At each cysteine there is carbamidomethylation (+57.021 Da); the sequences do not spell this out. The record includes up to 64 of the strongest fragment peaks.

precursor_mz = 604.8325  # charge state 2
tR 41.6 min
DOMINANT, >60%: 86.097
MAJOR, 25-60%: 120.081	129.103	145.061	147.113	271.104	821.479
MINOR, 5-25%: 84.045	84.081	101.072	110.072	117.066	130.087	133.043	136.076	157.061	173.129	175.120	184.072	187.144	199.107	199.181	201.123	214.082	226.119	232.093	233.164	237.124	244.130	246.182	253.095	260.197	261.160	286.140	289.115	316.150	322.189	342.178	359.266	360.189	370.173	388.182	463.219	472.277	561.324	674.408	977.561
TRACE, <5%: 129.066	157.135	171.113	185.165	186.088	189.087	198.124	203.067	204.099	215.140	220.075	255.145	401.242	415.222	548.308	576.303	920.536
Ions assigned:
* 147.113 = y1+
* 246.182 = y2+
* 359.266 = y3+
* 561.324 = y5+
* 674.408 = y6+
* 821.479 = y7+
* 920.536 = y8+
* 977.561 = y9+
* 145.061 = b2+
* 232.093 = b3+
* 289.115 = b4+
* 388.182 = b5+
* 129.103 = y1-H2O+
* 130.087 = y1-NH3+
* 214.082 = b3-H2O+
* 271.104 = b4-H2O+
* 370.173 = b5-H2O+
* 117.066 = a2+
* 204.099 = a3+
* 360.189 = a5+
* 173.129 = internal IS-CO
* 201.123 = internal IS
* 203.067 = internal SD
* 226.119 = internal SGV-H2O
* 233.164 = internal FI-CO
* 244.130 = internal SGV
* 261.160 = internal FI
* 316.150 = internal ISD
* 415.222 = internal SDIV
* 463.219 = internal FISD
* 84.081 = K-NH3 immonium
* 86.097 = L/I immonium
* 120.081 = F immonium
Proposed peptides:
#1 SGSGVFISDIVK - 99%
PTMs: none; Molecular formula: C54H89N13O18; Intensity explained: 73%; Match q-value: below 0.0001; Organism: Mus musculus; Observed mass: 1207.650 Da

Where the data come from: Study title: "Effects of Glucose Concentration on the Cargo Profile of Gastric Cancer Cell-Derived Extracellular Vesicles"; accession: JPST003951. Organism of origin: Mus musculus. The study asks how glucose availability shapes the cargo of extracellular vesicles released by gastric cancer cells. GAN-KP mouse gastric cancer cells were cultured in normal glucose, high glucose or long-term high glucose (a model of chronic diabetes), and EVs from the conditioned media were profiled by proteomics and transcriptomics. The sample: strain: GAN-KP gastric cancer cells; material: extracellular vesicles from conditioned medium. Proteolysis was carried out with trypsin. MS/MS acquired on Q Exactive.